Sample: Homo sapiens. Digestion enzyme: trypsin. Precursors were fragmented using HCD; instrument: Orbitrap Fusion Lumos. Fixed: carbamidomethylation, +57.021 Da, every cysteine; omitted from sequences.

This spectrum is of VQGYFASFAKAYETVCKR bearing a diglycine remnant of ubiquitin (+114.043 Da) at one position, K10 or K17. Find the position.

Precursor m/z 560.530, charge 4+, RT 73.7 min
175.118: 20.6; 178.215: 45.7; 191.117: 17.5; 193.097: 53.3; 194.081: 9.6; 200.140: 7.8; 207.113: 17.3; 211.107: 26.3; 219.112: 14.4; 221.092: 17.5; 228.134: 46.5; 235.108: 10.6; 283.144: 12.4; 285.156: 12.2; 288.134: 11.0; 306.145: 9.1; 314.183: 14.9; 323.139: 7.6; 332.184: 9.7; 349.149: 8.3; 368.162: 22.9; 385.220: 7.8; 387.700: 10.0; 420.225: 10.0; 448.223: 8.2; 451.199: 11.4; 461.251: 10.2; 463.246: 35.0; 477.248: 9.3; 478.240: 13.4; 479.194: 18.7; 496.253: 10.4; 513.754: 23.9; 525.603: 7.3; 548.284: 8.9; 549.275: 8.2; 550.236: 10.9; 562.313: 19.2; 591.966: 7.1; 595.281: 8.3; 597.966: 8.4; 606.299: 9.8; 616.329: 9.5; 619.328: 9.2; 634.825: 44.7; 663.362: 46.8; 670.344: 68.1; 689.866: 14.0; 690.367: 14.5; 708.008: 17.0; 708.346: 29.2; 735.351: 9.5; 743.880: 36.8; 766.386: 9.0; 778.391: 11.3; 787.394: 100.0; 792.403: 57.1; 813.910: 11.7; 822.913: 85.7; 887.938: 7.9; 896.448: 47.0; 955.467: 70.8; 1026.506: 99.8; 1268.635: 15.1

The modification must be on K10, not on K17, to fit y6 at 792.403, y7 at 955.467 and y8 at 1026.506. The modified residue is K10: VQGYFASFAK(gg)AYETVCKR.

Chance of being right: 0.99
Assignments: y1 (175.118); y3 (463.246); y4 (562.313); y5 (663.362); y5(2+) (332.184); y6 (792.403); y7 (955.467); y7(2+) (478.240); y8 (1026.506); y8(2+) (513.754); y9 (1268.635); y9(2+) (634.825); y10(2+) (670.344); y11(2+) (743.880); y11(3+) (496.253); y12(2+) (787.394); y13(2+) (822.913); y14(2+) (896.448); y14(3+) (597.966); b2 (228.134); b3 (285.156); b4 (448.223); b5 (595.281); y6-H2O(2+) (387.700); y12-H2O(2+) (778.391); y13-H2O(2+) (813.910); y14-NH3(2+) (887.938); b2-NH3 (211.107); b7-H2O (735.351); a2 (200.140); a4 (420.225); internal FA-CO (191.117); internal GY-CO (193.097); internal SF-CO (207.113); internal FA (219.112); internal GY (221.092); internal SF (235.108); internal FAS-H2O (288.134); internal FAS (306.145); internal AK(gg) (314.183); internal QGY (349.149); internal GYF (368.162); internal AK(gg)A (385.220); internal FAK(gg) (461.251); internal K(gg)AY (477.248); internal SFAK(gg) (548.284)